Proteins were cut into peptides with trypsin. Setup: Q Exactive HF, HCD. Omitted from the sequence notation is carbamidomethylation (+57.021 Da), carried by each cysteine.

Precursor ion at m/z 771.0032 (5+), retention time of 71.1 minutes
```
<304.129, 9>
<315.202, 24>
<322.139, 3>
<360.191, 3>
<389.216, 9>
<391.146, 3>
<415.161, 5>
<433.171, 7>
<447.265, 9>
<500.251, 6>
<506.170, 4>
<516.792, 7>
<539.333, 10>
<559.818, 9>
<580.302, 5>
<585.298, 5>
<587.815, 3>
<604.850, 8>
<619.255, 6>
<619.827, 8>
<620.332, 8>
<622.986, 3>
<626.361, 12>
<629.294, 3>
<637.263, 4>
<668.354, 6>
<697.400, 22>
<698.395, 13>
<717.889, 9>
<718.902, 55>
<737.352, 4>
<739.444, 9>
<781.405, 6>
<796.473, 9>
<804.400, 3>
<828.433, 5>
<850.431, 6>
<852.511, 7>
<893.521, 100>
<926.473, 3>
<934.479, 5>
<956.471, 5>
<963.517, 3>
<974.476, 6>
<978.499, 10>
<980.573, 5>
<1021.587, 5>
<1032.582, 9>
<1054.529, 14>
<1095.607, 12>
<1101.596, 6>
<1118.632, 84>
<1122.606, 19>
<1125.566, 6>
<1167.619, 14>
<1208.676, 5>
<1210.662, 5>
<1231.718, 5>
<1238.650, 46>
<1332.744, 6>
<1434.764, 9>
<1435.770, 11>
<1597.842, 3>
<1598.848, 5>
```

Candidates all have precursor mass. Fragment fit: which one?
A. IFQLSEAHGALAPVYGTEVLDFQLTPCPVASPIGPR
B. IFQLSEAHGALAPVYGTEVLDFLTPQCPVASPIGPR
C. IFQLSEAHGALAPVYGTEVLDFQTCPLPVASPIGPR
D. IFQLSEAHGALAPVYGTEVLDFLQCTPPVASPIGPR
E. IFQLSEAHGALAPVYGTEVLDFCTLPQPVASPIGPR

The peptide is IFQLSEAHGALAPVYGTEVLDFCTLPQPVASPIGPR (E).

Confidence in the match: 0.99
Peak labels: {"304.13": "int YGT-H2O", "322.14": "int YGT", "360.19": "int PVY", "389.22": "b3", "447.27": "y9^2", "539.33": "y5", "559.82": "y11^2", "619.83": "b12^2", "620.33": "b12^2 M+1", "626.36": "y6", "668.35": "b13^2", "697.40": "y7", "717.89": "b14^2", "796.47": "y8", "893.52": "y9", "926.47": "b8", "934.48": "y17^2", "1021.59": "y10", "1054.53": "b10", "1101.60": "y11-NH3", "1118.63": "y11", "1167.62": "b11", "1210.66": "a12", "1231.72": "y12", "1238.65": "b12", "1332.74": "y13", "1434.76": "b14", "1435.77": "b14 M+1", "1597.84": "b15"}